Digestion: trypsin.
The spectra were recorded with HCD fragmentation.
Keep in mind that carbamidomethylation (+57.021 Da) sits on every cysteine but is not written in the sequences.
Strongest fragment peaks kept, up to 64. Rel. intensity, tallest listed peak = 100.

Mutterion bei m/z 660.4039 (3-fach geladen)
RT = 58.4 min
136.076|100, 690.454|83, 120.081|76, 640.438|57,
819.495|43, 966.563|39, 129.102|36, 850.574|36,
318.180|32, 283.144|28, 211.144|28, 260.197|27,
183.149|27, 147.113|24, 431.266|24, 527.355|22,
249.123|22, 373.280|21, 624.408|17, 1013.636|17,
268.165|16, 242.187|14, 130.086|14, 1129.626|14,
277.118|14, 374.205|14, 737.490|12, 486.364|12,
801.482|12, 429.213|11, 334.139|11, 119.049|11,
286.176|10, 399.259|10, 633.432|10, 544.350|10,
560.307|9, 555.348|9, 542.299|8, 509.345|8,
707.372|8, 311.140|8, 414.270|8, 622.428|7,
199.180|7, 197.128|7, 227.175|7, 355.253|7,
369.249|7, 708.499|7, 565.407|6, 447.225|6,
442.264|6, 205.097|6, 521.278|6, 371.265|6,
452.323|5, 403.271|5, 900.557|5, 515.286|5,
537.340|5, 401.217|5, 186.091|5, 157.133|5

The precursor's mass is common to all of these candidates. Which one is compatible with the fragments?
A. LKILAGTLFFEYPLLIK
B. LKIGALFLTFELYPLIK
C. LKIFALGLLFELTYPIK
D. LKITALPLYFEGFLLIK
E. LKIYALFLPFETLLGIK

LKITALPLYFEGFLLIK, choice D.

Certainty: 0.99
Fragment matches:
120.08 → Imm-F
129.10 → y(1)-H2O
130.09 → y(1)-NH3
136.08 → Imm-Y
147.11 → y(1)
183.15 → int. LP-CO
199.18 → int. LL-CO
205.10 → int. GF
211.14 → int. LP
227.18 → int. LL
242.19 → b(2)
249.12 → int. FE-CO
260.20 → y(2)
268.17 → int. ITA-H2O
277.12 → int. FE
283.14 → int. YF-CO
286.18 → int. ITA
311.14 → int. YF
318.18 → int. GFL
334.14 → int. FEG
369.25 → b(7)++
373.28 → y(3)
374.21 → int. PLY
399.26 → int. ITAL
414.27 → int. KITA
431.27 → int. GFLL
447.23 → int. EGFL
486.36 → y(4)
509.35 → b(5)-H2O
521.28 → int. PLYF
527.36 → b(5)
622.43 → b(6)-H2O
633.43 → y(5)
640.44 → b(6)
690.45 → y(6)
737.49 → b(7)
801.48 → y(7)-H2O
819.50 → y(7)
850.57 → b(8)
966.56 → y(8)
1013.64 → b(9)
1129.63 → y(9)